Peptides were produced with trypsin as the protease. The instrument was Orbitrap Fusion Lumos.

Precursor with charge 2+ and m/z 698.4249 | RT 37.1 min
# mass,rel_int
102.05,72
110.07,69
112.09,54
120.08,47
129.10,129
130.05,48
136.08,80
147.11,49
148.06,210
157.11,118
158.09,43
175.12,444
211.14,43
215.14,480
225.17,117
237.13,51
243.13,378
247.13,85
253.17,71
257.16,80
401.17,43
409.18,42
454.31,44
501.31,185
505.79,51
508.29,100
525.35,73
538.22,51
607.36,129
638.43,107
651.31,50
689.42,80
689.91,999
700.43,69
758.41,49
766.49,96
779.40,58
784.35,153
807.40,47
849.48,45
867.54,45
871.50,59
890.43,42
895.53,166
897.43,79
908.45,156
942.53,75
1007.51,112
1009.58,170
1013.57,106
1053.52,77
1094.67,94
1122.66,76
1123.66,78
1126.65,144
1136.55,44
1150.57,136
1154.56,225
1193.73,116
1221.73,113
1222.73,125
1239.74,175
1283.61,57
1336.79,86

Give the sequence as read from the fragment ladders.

The neutral mass of the precursor (m/z 698.4249, 2+) is 1394.835 Da.

The y ladder begins at 19.018 (water plus a proton) and is read from the C-terminus:
y1 175.12: +156.10 = R
y ion 501.31: +326.19 = an unresolved gap
y ion 758.41: +257.10 = a gap, perhaps A + W, or C(+57.02) + P, or E + Q
y ion 871.50: +113.09 = L/I
y ion 942.53: +71.03 = A
y ion 1013.57: +71.04 = A
y ion 1126.65: +113.08 = L/I
y ion 1239.74: +113.09 = L/I
Last y -> MH+ (whole peptide): 156.10 = R

The b series goes from the N-terminus, and its starting value is a proton (1.007):
b ion 454.31: +453.30 = an unresolved gap
b ion 525.35: +71.04 = A
b ion 638.43: +113.08 = L/I
b ion 766.49: +128.06 = Q
b ion 895.53: +129.04 = E
b ion 1009.58: +114.05 = N
b ion 1122.66: +113.08 = L/I
b ion 1221.73: +99.07 = V
MH+ minus water minus the last b ion: 156.10 = R

This spectrum was matched to RLLAALQENIVR, which has a computed mass of 1394.836 Da. The masses do not tell L from I, so that choice is not read from the ladders.

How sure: near certain, 99%
Assigned peaks:
- 689.91: precursor-NH3++
- 175.12: y1
- 501.31: y4
- 1239.74: y11
- 1009.58: b9
- 895.53: b8
- 1126.65: y10
- 1222.73: b11 isotope
- 157.11: y1-H2O
- 1193.73: a11
- 1221.73: b11
- 638.43: b6
- 1013.57: y9
- 766.49: b7
- 1094.67: a10
- 257.16: y2-NH3
- 689.42: precursor-H2O++
- 1123.66: b10 isotope
- 1122.66: b10
- 942.53: y8
- 525.35: b5
- 102.05: imm E
- 253.17: b2-NH3
- 871.50: y7
- 112.09: imm R-NH3
- 758.41: y6
- 867.54: a8
- 454.31: b4
- 158.09: y1-NH3